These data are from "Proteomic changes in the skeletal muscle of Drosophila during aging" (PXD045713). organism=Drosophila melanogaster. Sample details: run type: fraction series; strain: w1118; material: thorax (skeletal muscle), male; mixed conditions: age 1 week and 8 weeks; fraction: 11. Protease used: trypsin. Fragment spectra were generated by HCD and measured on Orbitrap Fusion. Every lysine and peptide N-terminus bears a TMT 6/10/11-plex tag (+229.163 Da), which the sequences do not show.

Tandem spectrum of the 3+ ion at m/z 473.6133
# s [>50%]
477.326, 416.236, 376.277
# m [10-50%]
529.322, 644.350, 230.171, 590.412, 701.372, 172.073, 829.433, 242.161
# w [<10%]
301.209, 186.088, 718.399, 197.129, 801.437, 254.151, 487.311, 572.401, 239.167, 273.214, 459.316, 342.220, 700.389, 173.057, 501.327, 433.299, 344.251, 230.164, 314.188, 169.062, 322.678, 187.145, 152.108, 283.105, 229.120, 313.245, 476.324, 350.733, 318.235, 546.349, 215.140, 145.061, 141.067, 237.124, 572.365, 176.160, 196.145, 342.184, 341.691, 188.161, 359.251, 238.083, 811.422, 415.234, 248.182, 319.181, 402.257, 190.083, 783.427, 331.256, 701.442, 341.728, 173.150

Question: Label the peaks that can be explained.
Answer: 477.326: y2, 416.236: b2, 376.277: y1, 529.322: b3, 644.350: b4, 230.171: cleaved tag, 590.412: y3, 701.372: b5, 829.433: b6, 301.209: b1, 186.088: int. GQ, 197.129: int. LT-H2O, 801.437: a6, 572.401: y3-H2O, 239.167: y2++, 273.214: a1, 459.316: y2-H2O, 173.057: int. DG, 501.327: a3, 230.164: y2-H2O++, 187.145: int. LT-CO, 229.120: int. DL, 350.733: y4-H2O++, 215.140: int. LT, 145.061: int. DG-CO, 359.251: y1-NH3, 811.422: b6-H2O, 701.442: y4-NH3

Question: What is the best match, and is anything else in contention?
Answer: ADLDGQLTK (secure)

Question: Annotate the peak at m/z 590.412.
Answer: m/z 590.412 represents y3, namely the last 3 residues (LTK), charge 1+.

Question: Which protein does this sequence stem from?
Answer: Thioredoxin-2 (Trx2, Q9V429), residues 9 to 17.

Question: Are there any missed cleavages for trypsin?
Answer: No.